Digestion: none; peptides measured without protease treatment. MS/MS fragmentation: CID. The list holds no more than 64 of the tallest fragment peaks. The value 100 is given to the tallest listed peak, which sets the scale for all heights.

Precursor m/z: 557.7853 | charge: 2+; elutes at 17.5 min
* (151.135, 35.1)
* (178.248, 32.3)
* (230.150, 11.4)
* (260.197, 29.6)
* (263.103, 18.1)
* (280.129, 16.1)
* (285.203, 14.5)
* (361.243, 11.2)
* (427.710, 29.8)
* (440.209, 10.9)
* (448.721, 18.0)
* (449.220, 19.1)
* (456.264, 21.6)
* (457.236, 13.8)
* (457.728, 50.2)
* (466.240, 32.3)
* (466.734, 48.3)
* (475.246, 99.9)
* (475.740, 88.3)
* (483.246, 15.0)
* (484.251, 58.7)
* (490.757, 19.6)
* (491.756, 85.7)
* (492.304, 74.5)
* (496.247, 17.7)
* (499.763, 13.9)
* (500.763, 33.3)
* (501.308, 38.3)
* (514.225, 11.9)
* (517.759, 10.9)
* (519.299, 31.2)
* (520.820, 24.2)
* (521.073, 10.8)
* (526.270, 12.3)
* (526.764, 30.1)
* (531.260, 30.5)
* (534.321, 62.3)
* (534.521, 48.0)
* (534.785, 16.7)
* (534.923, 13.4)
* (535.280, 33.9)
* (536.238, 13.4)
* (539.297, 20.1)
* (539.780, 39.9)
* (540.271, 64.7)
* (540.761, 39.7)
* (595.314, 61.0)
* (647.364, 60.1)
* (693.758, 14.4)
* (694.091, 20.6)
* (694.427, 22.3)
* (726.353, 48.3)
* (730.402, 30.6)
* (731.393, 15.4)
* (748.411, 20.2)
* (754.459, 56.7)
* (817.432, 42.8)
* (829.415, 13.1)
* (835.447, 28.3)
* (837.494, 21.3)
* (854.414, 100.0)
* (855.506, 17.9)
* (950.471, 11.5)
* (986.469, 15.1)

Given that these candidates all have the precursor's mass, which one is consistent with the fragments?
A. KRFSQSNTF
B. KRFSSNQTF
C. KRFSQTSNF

KRFSQTSNF, option C. Count of matched b and y ions: 5 for A, 4 for B and 8 for C.

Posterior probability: 99%
Assignments:
- 263.103: y2-NH3
- 280.129: y2
- 285.203: b2
- 466.240: b8-H2O++
- 466.734: b8-NH3++
- 475.246: b8++
- 519.299: b4
- 647.364: b5
- 730.402: b6-H2O
- 748.411: b6
- 817.432: b7-H2O
- 835.447: b7
- 986.469: y8
Probable co-eluting peptide: ARHMVMQKL/2 at m/z 557.31, with y2 260.197, b4 496.247, b5 595.314, b6 726.353, b7 854.414